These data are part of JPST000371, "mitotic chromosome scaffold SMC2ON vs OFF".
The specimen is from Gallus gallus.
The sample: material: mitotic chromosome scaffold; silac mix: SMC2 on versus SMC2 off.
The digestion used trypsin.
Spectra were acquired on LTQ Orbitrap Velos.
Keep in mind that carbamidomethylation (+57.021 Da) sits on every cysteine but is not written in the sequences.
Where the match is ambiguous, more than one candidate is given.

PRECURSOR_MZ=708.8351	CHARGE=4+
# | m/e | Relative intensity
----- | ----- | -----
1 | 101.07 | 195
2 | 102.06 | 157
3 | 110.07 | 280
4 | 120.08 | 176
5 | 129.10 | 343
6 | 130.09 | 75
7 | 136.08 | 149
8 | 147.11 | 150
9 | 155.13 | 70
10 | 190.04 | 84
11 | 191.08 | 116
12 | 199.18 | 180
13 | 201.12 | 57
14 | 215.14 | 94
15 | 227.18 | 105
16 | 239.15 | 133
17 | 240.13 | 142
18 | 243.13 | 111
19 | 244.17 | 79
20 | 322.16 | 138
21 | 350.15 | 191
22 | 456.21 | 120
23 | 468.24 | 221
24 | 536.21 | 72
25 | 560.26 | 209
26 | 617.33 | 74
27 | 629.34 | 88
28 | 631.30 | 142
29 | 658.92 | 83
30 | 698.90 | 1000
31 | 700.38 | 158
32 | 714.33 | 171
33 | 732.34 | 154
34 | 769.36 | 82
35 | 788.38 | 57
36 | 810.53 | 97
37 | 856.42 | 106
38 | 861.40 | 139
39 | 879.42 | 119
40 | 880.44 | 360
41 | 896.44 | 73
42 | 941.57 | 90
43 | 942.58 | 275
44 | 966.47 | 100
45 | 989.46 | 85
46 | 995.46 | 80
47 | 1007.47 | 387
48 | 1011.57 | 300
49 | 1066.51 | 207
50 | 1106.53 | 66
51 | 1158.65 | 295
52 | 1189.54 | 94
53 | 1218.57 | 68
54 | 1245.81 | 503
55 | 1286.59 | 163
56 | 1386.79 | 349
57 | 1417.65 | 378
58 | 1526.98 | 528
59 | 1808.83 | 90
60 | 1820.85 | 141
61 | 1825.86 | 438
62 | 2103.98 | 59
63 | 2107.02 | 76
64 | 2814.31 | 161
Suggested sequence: HSTPHATFQPNSQIGEEMSHNSFIK[+8.0142] [very likely]
PTMs: a heavy SILAC label on K25 | Molecular formula: C116[13C]6H182N34[15N]2O40S | Bonds covered: 8 of 24 | Source protein: Apoptotic chromatin condensation inducer 1 (ACIN1, A0A8V0XM45) | Residues: 56-80 | Organism: Gallus gallus
What each peak is: y(1) (155.13), y(11) (1286.59), y(16) (1825.86), b(5) (560.26), b(6) (631.30), b(7) (732.34), b(8) (879.42), b(9) (1007.47), b(11) (1218.57), y(16)-NH3 (1808.83), b(7)-H2O (714.33), b(8)-H2O (861.40), b(9)-H2O (989.46), Imm-Q (101.07), Imm-E (102.06), Imm-H (110.07), Imm-F (120.08)